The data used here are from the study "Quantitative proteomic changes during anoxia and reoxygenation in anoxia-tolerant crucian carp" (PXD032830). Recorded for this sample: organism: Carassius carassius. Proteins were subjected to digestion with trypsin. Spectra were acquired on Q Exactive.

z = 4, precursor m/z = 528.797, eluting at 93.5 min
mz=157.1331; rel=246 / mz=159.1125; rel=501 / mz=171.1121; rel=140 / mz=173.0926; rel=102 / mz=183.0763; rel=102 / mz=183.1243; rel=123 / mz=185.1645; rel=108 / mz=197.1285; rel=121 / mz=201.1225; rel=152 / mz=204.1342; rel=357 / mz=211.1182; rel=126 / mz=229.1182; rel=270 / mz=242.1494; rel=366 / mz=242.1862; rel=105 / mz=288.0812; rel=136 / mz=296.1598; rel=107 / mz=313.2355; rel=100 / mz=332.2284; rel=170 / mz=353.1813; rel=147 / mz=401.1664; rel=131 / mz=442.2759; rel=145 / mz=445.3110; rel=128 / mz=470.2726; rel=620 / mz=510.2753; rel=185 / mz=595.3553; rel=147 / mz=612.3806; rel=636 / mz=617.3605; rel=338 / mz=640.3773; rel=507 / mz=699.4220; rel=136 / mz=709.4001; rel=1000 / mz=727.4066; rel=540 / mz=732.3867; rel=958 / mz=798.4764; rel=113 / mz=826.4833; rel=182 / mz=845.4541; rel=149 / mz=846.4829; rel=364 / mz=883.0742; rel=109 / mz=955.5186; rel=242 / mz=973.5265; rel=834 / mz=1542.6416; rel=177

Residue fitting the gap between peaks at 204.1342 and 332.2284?
Observed difference: 128.0942. Matching residue: lysine (K). Residue mass: 128.0950.

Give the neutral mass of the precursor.
2111.159 Da [(m/z − 1.00728) × 4].

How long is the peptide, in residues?
21 residues.

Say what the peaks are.
204.1342,y2 +GK
332.2284,y3 +K
445.3110,y4 +L
617.3605,y6 +GD
732.3867,y7 +D
973.5265,y10 +GAL
470.2726,b4
640.3773,b6 +GL
727.4066,b7 +S
826.4833,b8 +V
955.5186,b9 +E
211.1182,b2-NH3
709.4001,b7-H2O
313.2355,a3
442.2759,a4
612.3806,a6
798.4764,a8
171.1121,int. GL
201.1225,int. LS
229.1182,int. VE
242.1494,int. ALG
242.1862,int. LK
288.0812,int. DGD
401.1664,int. LDGD

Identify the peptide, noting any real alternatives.
RAIEGLSVEALGALDGDLKGK
Probability correct: 0.99
Not ruled out: none close

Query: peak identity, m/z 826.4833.
m/z 826.4833 is due to b8, that is, the first 8 residues (RAIEGLSV), charge 1+.